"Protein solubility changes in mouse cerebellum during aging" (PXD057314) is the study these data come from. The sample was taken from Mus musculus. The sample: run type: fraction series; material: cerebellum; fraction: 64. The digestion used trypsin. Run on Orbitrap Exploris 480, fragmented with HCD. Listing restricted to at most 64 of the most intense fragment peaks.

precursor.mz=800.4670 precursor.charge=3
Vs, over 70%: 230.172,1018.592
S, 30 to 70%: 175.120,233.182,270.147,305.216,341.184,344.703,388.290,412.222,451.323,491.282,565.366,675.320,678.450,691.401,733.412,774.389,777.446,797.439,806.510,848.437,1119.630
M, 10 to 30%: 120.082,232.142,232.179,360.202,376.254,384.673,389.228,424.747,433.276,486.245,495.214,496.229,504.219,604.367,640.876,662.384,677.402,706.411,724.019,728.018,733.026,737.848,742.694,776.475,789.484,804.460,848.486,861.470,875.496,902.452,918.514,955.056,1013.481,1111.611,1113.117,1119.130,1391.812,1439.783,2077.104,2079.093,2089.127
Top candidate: [+304.2071]-ADLEDK[+304.2071]TPDQLNK[+304.2071] (confidence 99%)
Calculated mass: 2398.3525 Da | Error: +11.1 ppm | Source protein: 52 kDa repressor of the inhibitor of the protein kinase (Thap12, Q9CUX1) | Location: 41-53 | Precursor neutral mass: 2398.379 Da
Explained peaks: 305.22: cleaved tag; 376.25: b1; 451.32: y1; 491.28: b2; 565.37: y2; 604.37: b3; 640.88: b6(2+); 678.45: y3; 691.40: b7(2+); 733.41: b4; 776.48: y8(2+); 789.48: y4-NH3; 797.44: b9(2+); 806.51: y4; 848.44: b5; 861.47: b10(2+); 955.06: y11(2+); 1018.59: y6